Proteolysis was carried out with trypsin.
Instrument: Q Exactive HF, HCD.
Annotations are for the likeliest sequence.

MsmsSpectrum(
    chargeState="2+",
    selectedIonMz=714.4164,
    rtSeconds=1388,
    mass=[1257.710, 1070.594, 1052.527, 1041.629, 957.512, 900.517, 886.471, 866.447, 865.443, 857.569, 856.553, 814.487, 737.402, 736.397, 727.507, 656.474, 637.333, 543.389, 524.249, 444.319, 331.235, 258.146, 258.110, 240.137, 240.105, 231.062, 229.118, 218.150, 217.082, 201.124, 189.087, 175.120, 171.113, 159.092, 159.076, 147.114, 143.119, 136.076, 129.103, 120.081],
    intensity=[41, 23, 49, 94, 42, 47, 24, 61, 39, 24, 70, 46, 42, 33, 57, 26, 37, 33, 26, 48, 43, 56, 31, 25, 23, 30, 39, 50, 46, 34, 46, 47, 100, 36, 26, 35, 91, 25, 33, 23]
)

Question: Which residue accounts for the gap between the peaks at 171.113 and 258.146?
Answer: A residue mass of 87.032, that of serine (S), matches the observed gap of 87.033.

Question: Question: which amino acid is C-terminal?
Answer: K (lysine).

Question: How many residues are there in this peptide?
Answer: Residues: 14.

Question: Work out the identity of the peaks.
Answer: y1 +K = 147.11, y2 +A = 218.15, y3 +L = 331.24, y4 +I = 444.32, y5 +V = 543.39, y6 +L = 656.47, y7 +A = 727.51, y8 +E = 856.55, y10 +GQ = 1041.63, y12 +SE = 1257.71, b2 +VA = 171.11, b3 +S = 258.15, y1-H2O = 129.10, y2-NH3 = 201.12, b3-H2O = 240.14, a2 = 143.12, int. AS = 159.08, int. SE-CO = 189.09, int. SE = 217.08, int. QE = 258.11

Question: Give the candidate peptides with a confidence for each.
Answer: VASEGQEALVILAK
Confidence: fairly high, 90%
Probably co-isolated: DDGSWEVIEGYR, 2+, precursor 713.32. Ions: y1 = 175.12, b2 = 231.06, y4 = 524.25, y5 = 637.33, y6 = 736.40, y7 = 865.44